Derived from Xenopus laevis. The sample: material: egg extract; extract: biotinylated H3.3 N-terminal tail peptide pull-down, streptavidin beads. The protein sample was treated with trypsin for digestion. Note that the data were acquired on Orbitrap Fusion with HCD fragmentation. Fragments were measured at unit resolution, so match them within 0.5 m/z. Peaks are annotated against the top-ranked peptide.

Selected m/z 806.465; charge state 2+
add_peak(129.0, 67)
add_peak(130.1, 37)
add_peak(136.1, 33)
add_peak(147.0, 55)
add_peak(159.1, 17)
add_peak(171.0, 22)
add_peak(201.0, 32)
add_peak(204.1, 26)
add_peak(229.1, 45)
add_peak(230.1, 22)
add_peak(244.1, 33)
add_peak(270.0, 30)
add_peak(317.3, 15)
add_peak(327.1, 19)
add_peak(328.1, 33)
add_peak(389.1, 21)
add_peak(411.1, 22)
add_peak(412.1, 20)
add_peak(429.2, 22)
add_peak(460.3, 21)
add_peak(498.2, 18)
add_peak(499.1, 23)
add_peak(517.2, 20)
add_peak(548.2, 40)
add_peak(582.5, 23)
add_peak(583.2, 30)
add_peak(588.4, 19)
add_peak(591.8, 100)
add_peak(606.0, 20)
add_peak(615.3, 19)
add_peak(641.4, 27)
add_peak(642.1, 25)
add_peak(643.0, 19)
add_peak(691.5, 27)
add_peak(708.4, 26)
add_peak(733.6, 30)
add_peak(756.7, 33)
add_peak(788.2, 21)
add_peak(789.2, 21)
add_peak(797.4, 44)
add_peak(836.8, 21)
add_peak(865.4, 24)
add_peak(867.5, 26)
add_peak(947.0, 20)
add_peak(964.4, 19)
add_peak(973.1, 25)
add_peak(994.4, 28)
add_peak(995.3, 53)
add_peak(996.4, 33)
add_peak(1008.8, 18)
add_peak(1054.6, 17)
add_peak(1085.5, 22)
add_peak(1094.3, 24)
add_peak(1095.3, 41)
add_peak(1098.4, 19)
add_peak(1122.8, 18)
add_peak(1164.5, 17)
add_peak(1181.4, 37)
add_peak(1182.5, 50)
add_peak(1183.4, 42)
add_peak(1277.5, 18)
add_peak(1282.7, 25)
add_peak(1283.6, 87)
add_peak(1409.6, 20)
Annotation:
- y1 +K, 147.0
- y2 +G, 204.1
- y3 +L, 317.3
- y5 +SL, 517.2
- y10, 1085.5
- b9, 1095.3
- b9^2, 548.2
- b10 +S, 1182.5
- b10^2, 591.8
- y1-H2O, 129.0
- b8-H2O, 964.4
- b10-H2O, 1164.5
- b11-H2O, 1277.5
- a4 or y5-H2O, 499.1
- b13^2 or y13-H2O^2, 733.6
- p-H2O^2, 797.4
- b10 isotope, 1183.4
Match: KFNHINVELSLLGK (0.90)
PTMs: none; Theoretical neutral mass: 1610.9144 Da; Cleavages seen: 6 of 13; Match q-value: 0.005; Neutral mass: 1610.915 Da